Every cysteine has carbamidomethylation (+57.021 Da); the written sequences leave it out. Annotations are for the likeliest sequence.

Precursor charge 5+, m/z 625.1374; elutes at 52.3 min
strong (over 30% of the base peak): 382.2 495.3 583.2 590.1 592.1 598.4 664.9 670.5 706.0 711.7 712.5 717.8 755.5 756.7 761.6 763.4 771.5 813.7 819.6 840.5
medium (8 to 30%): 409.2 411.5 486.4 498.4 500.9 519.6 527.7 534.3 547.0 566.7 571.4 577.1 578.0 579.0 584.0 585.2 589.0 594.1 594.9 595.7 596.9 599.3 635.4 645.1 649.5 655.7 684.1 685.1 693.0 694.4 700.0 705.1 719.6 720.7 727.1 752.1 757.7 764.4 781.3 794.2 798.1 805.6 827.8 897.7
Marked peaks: y3+ at 409.2 | y7+ at 763.4 | y18++ at 897.7 | y23+++ at 761.6 | b4+ at 498.4 | b7+ at 840.5 | b12++ at 664.9 | b15++ at 771.5 | y7+ isotope at 764.4
Top hit: RDILITQMGTAQGVGLKPGPVPEPGAEPHR
Reliability: strong
Precursor mass error: +0.1 ppm; Explained intensity: 16%; Protein: Protein bassoon (Bsn, O88737); Protein's organism: Mus musculus; Observed mass: 3120.651 Da; Order not shown by the fragments: R1-L4, I5-Q7, M8-Q12, G13-G15, L16-E23, P24-E27, P28-R30

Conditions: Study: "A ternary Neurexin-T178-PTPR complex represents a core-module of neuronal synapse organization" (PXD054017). Organisms in this study: Mus musculus and Rattus norvegicus. Experimental condition: material: brain membrane fraction; treatment: affinity purification with anti-RTN4R; method: Orbitrap Elite, CID top10. Protease for the digest: trypsin. Fragments were measured at unit resolution, so match them within 0.5 m/z.